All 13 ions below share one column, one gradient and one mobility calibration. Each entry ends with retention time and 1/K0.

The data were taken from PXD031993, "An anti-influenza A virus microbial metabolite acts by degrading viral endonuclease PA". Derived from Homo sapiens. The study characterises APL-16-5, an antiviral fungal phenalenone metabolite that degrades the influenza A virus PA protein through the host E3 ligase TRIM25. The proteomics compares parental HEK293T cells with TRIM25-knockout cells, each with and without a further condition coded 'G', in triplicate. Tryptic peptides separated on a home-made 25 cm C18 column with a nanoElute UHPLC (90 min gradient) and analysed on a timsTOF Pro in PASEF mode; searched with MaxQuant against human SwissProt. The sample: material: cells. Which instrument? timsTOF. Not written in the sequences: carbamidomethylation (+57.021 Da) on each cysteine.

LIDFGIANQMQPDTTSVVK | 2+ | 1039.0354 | 68.2 min | 1.233
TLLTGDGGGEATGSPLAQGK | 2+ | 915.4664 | 39.3 min | 1.117
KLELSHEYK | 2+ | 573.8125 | 11.3 min | 0.923
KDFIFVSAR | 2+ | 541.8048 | 38.5 min | 0.899
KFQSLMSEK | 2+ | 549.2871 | 19.2 min | 0.885
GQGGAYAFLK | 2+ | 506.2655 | 38.9 min | 0.849
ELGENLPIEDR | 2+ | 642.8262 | 41.2 min | 0.942
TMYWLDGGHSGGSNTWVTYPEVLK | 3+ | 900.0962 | 74.6 min | 0.985
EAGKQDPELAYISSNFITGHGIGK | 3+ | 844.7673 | 62.1 min | 1.074
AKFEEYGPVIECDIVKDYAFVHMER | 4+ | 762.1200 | 71.5 min | 0.984
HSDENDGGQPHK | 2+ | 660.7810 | 2.0 min | 0.924
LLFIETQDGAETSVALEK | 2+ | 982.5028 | 66.7 min | 1.182
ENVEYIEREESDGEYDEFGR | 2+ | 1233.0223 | 42.6 min | 1.258